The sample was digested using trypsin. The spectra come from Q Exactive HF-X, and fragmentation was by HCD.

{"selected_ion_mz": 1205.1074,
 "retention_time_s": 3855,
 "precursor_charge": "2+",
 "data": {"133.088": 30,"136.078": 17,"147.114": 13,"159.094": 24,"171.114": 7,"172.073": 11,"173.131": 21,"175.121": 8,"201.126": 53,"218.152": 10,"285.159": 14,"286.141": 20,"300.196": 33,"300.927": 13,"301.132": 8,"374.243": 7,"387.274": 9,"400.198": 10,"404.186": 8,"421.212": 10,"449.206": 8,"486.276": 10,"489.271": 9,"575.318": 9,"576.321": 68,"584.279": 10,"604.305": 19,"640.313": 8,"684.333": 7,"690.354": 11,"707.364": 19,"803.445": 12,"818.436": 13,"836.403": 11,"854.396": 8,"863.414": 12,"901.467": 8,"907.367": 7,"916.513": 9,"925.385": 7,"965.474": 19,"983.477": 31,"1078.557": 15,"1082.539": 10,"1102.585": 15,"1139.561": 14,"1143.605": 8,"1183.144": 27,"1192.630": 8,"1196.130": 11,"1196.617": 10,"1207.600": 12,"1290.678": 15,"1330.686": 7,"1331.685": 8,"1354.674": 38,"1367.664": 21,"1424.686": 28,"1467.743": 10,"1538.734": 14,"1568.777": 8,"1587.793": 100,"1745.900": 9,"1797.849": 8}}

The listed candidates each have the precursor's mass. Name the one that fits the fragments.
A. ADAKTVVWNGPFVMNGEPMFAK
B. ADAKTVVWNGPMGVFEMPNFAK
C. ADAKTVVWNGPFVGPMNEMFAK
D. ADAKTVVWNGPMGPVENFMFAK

B
b and y ions with a match: 6 for A, 12 for B, 6 for C and 8 for D.

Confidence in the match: 99%
Labelled peaks: y1 (147.114), y2 (218.152), y5 (576.321), y6 (707.364), y7 (836.403), y8 (983.477), y9 (1082.539), y10 (1139.561), y12 (1367.664), y12^2 (684.333), y13 (1424.686), y14 (1538.734), y2-NH3 (201.126), y8-H2O (965.474), y15-NH3^2 (854.396), internal TVV (300.196), internal TVVW (486.276), immonium W (159.094)